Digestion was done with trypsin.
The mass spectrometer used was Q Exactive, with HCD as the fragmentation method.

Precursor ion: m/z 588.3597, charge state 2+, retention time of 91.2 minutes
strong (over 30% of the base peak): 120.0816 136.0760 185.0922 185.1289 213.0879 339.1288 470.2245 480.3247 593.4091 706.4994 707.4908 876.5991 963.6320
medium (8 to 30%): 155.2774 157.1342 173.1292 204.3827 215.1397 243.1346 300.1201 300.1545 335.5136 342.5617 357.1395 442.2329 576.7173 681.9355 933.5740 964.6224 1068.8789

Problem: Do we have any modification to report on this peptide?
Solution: Yes, list a heavy SILAC label on R11.

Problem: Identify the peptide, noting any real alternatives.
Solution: DPSGLLISVIR(+6.02)
Estimated confidence: 0.99

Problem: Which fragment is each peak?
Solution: a2 = 185.09 | b2 = 213.09 | b3 = 300.12 | b4-18 = 339.13 | b4 = 357.14 | a5 = 442.23 | b5 = 470.22 | y4 = 480.32 | y5 = 593.41 | y6 = 706.50 | y8 = 876.60 | y9 = 963.63